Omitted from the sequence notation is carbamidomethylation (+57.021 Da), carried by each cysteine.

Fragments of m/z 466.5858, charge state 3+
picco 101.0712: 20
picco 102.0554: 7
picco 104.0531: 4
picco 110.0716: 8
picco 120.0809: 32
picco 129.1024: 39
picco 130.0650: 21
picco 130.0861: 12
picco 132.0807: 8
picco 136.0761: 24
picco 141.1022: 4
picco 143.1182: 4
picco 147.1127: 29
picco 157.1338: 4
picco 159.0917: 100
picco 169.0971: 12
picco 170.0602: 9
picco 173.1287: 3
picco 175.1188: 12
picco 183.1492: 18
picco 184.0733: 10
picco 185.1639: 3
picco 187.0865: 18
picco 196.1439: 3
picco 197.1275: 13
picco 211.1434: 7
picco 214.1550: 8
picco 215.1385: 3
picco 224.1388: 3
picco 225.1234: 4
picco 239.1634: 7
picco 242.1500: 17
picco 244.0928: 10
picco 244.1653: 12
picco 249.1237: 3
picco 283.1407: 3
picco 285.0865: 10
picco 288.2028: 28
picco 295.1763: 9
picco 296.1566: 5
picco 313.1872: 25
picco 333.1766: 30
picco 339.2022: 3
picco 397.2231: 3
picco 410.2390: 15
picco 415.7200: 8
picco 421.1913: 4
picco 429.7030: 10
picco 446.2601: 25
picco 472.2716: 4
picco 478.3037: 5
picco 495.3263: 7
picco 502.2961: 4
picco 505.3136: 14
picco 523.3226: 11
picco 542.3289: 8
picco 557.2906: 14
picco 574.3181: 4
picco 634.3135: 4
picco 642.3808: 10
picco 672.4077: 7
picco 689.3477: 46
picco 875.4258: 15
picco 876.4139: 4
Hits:
1. QLAPIWDQLGEK, high, 99%
Mods: none
Molecular formula: C64H100N16O19
Share of listed intensity explained: 63%
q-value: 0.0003
Organism: Nematostella vectensis
Measured neutral mass: 1396.736 Da
Order taken from the database: Q1-L2, G10-E11
Assignments: 147.1127 [y1], 333.1766 [y3], 446.2601 [y4], 574.3181 [y5], 689.3477 [y6], 875.4258 [y7], 242.1500 [b2], 313.1872 [b3], 410.2390 [b4], 523.3226 [b5], 129.1024 [y1-H2O], 130.0861 [y1-NH3], 557.2906 [y5-NH3], 429.7030 [y7-NH3^2], 224.1388 [b2-H2O], 225.1234 [b2-NH3], 295.1763 [b3-H2O], 296.1566 [b3-NH3], 505.3136 [b5-H2O], 101.0712 [a1], 214.1550 [a2], 495.3263 [a5], 141.1022 [internal AP-CO], 169.0971 [internal AP], 183.1492 [internal PI-CO], 211.1434 [internal PI], 244.0928 [internal DQ], 397.2231 [internal PIW], 102.0554 [imm E], 159.0917 [imm W]

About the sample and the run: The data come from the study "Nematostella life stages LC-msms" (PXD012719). Sample: Nematostella vectensis. The digesting enzyme was trypsin. Mass spectrometer used: Q Exactive. Where isotope peaks gave a fragment's charge, it was converted to its singly charged m/z.